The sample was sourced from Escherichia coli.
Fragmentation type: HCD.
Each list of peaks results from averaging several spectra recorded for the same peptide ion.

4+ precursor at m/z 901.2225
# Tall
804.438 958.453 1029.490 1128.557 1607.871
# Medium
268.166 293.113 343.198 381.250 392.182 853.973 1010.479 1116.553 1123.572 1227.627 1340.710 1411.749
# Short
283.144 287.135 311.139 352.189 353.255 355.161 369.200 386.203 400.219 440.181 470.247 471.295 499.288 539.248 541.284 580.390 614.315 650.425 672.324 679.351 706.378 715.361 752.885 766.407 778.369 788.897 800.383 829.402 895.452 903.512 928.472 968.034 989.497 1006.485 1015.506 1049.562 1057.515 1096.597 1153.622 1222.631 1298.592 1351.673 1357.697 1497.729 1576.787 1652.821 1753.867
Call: GAITGVDTSKEGLQFYEVVPVALVVAGTQMATGHR
Confidence in the match: 0.99
PTMs: none
Calculated monoisotopic mass: 3600.8610 Da
Matched intensity: 80%
Backbone bonds with an ion: 23 of 34
Source protein: Uncharacterized lipoprotein YdcL (ydcL, P64451)
Residues: 124-158
Organism: Escherichia coli
Peak annotations: 1128.557 (y11+) | 958.453 (y9+) | 1029.490 (y10+) | 1607.871 (y16+) | 804.438 (y16++) | 1227.627 (y12+) | 268.166 (PVA internal) | 381.250 (PVAL internal) | 343.198 (b4+) | 1340.710 (y13+) | 853.973 (y17++) | 1411.749 (y14+) | 1116.553 (b12+) | 392.182 (y7-NH3++) | 293.113 (YE internal) | 672.324 (y6+) | 800.383 (y7+) | 499.288 (b6+) | 1357.697 (b14+) | 541.284 (y5+) | 470.247 (y4+) | 440.181 (FYE internal) | 968.034 (y19++) | 1049.562 (y20++) | 903.512 (y18++) | 539.248 (FYEV internal) | 369.200 (y3+) | 471.295 (a6+) | 400.219 (b5+) | 283.144 (FY-CO internal) | 752.885 (b15++) | 706.378 (y14++) | 715.361 (b8+) | 614.315 (b7+) | 679.351 (b14++) | 287.135 (GTQ internal) | 311.139 (FY internal) | 989.497 (b19-NH3++)